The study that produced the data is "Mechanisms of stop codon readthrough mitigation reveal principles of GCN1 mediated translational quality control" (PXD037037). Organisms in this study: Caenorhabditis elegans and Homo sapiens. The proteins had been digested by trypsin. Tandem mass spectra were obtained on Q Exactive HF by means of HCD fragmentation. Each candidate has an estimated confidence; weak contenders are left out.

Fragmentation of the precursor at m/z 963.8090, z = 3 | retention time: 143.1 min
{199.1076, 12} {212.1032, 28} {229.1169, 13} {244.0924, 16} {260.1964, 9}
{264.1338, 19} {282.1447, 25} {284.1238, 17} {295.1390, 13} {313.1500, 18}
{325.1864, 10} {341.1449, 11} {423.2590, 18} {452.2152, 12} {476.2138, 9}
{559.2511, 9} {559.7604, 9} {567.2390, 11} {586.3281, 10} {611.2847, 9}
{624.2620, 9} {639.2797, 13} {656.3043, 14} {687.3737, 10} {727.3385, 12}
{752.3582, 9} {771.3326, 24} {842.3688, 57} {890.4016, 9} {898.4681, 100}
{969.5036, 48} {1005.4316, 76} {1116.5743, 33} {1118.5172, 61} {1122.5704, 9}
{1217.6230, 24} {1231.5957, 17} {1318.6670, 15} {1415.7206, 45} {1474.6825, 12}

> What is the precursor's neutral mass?
2888.405 Da. Working: subtract the proton mass 1.00728 from the m/z, then multiply by 3.

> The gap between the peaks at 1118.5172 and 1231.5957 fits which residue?
The spacing of 113.0785 matches leucine or isoleucine (L/I), whose residue mass is 113.0841.

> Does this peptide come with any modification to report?
No, none to report.

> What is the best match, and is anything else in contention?
DPAGPEGFAYLIDQPTTFAPNTYYLK
Confidence: almost certain
Close rivals: none in contention

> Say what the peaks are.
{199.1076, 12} [int(PT)] {212.1032, 28} [int(PN)] {229.1169, 13} [int(ID)] {244.0924, 16} [int(DQ)] {260.1964, 9} [y2]
{264.1338, 19} [unassigned] {282.1447, 25} [unassigned] {284.1238, 17} [b3] {295.1390, 13} [unassigned] {313.1500, 18} [a4]
{325.1864, 10} [unassigned] {341.1449, 11} [b4] {423.2590, 18} [y3] {452.2152, 12} [int(PAGPE)] {476.2138, 9} [int(PNTY)]
{559.2511, 9} [unassigned] {559.7604, 9} [unassigned] {567.2390, 11} [b6] {586.3281, 10} [y4] {611.2847, 9} [unassigned]
{624.2620, 9} [b7] {639.2797, 13} [int(PNTYY)] {656.3043, 14} [unassigned] {687.3737, 10} [y5] {727.3385, 12} [unassigned]
{752.3582, 9} [int(PNTYYL)] {771.3326, 24} [b8] {842.3688, 57} [b9] {890.4016, 9} [unassigned] {898.4681, 100} [y7]
{969.5036, 48} [y8] {1005.4316, 76} [b10] {1116.5743, 33} [y9] {1118.5172, 61} [b11] {1122.5704, 9} [unassigned]
{1217.6230, 24} [y10] {1231.5957, 17} [b12] {1318.6670, 15} [y11] {1415.7206, 45} [y12] {1474.6825, 12} [b14]

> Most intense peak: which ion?
The ion observed at m/z 898.4681 is y7. It represents the last 7 residues (PNTYYLK), charge 1+.